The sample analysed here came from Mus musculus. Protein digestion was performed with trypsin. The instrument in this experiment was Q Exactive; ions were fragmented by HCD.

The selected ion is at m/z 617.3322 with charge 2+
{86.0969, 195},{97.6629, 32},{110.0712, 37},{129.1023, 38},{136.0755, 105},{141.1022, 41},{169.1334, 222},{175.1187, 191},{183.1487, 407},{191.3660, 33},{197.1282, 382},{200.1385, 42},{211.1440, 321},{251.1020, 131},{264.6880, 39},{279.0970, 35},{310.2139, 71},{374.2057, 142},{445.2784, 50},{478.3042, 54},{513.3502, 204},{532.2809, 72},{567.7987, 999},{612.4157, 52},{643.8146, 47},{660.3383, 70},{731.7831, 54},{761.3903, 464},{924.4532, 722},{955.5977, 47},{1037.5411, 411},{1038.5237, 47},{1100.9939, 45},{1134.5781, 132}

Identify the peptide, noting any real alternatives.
{"VPLYTQK[GG]DR": "99%"}

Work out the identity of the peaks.
y1 at 175.1187; y3 at 532.2809; y4 at 660.3383; y5 at 761.3903; y6 at 924.4532; y7 at 1037.5411; y8 at 1134.5781; y8²⁺ at 567.7987; b2 at 197.1282; b3 at 310.2139; a2 at 169.1334; internal-PL-CO at 183.1487; internal-PL at 211.1440; internal-PLY at 374.2057; immonium L/I at 86.0969; immonium Y at 136.0755

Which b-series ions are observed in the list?
b2 and b3.

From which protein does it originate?
Tudor-interacting repair regulator protein (Nudt16l1, Q8VHN8), residues 145 to 153.

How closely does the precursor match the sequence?
Theoretical m/z 617.3329; mass error -1.2 ppm.

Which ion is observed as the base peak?
m/z 567.7987 is labelled y8²⁺, which refers to the last 8 residues (PLYTQKDR), charge 2+.